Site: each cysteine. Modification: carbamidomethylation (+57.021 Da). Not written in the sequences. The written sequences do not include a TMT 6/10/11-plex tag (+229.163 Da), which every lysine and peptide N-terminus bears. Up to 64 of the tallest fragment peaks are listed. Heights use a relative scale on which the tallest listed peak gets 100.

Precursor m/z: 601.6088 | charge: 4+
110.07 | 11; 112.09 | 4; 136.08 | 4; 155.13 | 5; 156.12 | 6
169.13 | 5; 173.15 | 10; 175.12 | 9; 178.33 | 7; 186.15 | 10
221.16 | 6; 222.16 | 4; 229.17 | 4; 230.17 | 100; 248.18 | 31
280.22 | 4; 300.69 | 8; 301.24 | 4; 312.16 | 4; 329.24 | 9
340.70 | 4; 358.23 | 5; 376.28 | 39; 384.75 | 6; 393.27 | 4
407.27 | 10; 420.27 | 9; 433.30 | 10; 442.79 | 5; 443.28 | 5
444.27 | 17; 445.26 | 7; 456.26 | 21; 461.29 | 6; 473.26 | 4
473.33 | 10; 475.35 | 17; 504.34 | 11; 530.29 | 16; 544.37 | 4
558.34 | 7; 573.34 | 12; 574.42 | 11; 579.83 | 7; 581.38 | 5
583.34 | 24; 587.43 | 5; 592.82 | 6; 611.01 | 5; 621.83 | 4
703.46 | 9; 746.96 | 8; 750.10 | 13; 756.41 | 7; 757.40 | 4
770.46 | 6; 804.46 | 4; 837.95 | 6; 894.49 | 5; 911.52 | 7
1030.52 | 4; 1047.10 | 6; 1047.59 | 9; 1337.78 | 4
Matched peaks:
112.09  immonium R-NH3
230.17  cleaved tag
300.69  b3++
301.24  a1
312.16  PVD internal
329.24  b1
340.70  b4-NH3++
376.28  y1
444.27  b2
456.26  b6++
475.35  y2
574.42  y3
581.38  y6++
583.34  b3-NH3
621.83  b9++
703.46  y4
746.96  y9++
894.49  b6-NH3
911.52  b6
Suggested sequence: VDRPVDTTETKEVVK
Conf.: firm
Runners-up: none
Chemical formula: C97[13C]12H186N23[15N]3O33; Calculated monoisotopic mass: 2402.3989 Da; Precursor mass error: +3.0 ppm; Cleavages seen: 9 of 14; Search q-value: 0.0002; Protein match: Titin (TTN, Q8WZ42); Residues: 1964-1978; Taxon: Homo sapiens; Residues the ladder does not order: P4-D6, T7-E9, T10-K11

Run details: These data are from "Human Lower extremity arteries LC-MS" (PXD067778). Organism: Homo sapiens. Recorded for this sample: material: lower extremity artery. Enzyme: trypsin. The instrument in this experiment was TripleTOF 5600; ions were fragmented by HCD.